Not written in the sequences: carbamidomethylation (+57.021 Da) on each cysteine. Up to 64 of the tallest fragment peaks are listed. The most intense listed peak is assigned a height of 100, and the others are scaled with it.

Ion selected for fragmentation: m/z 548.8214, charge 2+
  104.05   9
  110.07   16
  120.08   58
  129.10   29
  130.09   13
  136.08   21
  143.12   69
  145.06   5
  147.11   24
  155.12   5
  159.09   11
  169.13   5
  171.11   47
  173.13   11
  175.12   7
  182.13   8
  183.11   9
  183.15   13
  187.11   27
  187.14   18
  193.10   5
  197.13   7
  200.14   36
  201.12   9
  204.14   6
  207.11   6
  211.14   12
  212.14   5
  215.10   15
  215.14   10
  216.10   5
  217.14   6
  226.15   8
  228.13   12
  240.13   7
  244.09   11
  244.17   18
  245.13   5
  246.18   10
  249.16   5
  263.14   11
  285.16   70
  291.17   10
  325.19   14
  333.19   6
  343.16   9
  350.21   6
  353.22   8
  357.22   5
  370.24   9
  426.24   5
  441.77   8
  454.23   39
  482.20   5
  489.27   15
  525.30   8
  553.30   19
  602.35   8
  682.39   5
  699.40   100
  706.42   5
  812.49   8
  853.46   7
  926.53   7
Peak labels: 129.10 is y1-H2O | 130.09 is y1-NH3 | 143.12 is a2 | 147.11 is y1 | 171.11 is b2 | 246.18 is y2 | 285.16 is b3 | 325.19 is NIP internal | 343.16 is NEV internal | 454.23 is PLNE internal | 489.27 is y4 | 553.30 is PLNEV internal | 602.35 is y5 | 699.40 is y6 | 812.49 is y7 | 926.53 is y8
Candidates:
* GLNIPLNEVK	99%
Mass error: -0.5 ppm
Intensity explained: 48%
Source protein: Multifunctional protein URA2 (URA2, P07259)
Specificity: one end was not made by the enzyme
Residues the ladder does not order: G1-L2, N7-E8

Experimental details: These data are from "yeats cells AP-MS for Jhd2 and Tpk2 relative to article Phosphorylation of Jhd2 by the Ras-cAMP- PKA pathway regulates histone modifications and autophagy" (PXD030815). This sample is of Saccharomyces cerevisiae origin. Sample conditions: material: affinity-purified protein complexes from cell lysate; medium: YPD rich medium; time: grown to OD600 1.0; extract: anti-FLAG or IgG bead affinity purification, on-bead trypsin digest. Proteolysis was carried out with trypsin. Mass spectrometer Q Exactive HF, fragmentation HCD.